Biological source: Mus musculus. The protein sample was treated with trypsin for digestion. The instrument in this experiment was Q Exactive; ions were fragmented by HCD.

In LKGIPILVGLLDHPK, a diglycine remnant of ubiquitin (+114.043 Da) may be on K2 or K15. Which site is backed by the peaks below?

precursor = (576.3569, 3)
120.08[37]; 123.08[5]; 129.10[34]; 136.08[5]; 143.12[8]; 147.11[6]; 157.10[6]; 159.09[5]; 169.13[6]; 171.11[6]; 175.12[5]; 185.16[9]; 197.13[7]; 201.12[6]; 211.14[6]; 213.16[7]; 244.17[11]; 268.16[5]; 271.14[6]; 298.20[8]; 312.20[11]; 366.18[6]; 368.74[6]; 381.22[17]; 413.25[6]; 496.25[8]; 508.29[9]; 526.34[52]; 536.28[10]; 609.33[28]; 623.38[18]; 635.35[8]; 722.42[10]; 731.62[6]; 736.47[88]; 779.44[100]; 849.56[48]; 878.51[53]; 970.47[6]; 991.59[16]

Supporting ion data: b6 at 736.47, y7 at 779.44 and y8 at 878.51. Fit: K2, not K15. The modification is assigned to K2: LK[+114.0429]GIPILVGLLDHPK.

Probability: 0.98
Peak labels: 147.11 -> y1; 244.17 -> y2; 381.22 -> y3; 496.25 -> y4; 609.33 -> y5; 722.42 -> y6; 779.44 -> y7; 878.51 -> y8; 991.59 -> y9; 413.25 -> b3; 526.34 -> b4; 623.38 -> b5; 312.20 -> b5^2; 736.47 -> b6; 368.74 -> b6^2; 849.56 -> b7; 129.10 -> y1-H2O; 143.12 -> int. GI-CO; 157.10 -> int. VG; 171.11 -> int. GI; 185.16 -> int. LV-CO; 211.14 -> int. IP; 213.16 -> int. LV; 268.16 -> int. GIP; 366.18 -> int. LDH